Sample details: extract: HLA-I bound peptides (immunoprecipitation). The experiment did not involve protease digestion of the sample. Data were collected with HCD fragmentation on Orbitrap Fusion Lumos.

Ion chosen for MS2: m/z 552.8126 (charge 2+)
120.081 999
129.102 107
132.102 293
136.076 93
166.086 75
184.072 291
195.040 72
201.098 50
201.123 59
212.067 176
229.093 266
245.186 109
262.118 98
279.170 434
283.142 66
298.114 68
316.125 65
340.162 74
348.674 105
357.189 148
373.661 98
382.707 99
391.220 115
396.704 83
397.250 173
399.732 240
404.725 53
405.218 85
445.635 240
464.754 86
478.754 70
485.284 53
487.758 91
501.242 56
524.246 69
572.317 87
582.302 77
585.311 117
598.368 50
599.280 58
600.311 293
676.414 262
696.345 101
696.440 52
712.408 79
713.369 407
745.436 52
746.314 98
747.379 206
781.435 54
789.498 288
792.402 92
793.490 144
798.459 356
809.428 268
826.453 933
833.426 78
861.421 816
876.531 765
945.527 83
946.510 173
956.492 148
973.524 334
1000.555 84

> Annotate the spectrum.
| m/z | ion |
|---|---|
| 120.081 | imm. F |
| 132.102 | y1 |
| 201.098 | a2 |
| 201.123 | internal-SI |
| 212.067 | b2-NH3 |
| 229.093 | b2 |
| 279.170 | y2 |
| 298.114 | b3-H2O |
| 316.125 | b3 |
| 348.674 | b6-NH3 2+ |
| 357.189 | b6 2+ |
| 404.725 | b7-H2O 2+ |
| 405.218 | b7-NH3 2+ |
| 478.754 | b8-NH3 2+ |
| 485.284 | internal-SIRQ |
| 585.311 | b5 |
| 676.414 | y5 |
| 696.345 | b6-NH3 |
| 713.369 | b6 |
| 789.498 | y6 |
| 798.459 | a7 |
| 809.428 | b7-NH3 |
| 826.453 | b7 |
| 876.531 | y7 |
| 945.527 | a8 |
| 956.492 | b8-NH3 |
| 973.524 | b8 |

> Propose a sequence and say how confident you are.
NNSIRQLFL
Reliability: near certain, 99%
Probable co-eluting peptide: ERSQVFNIL (2+), giving y2 245.186, b4 501.242, b5 600.311, b6 747.379, b7 861.421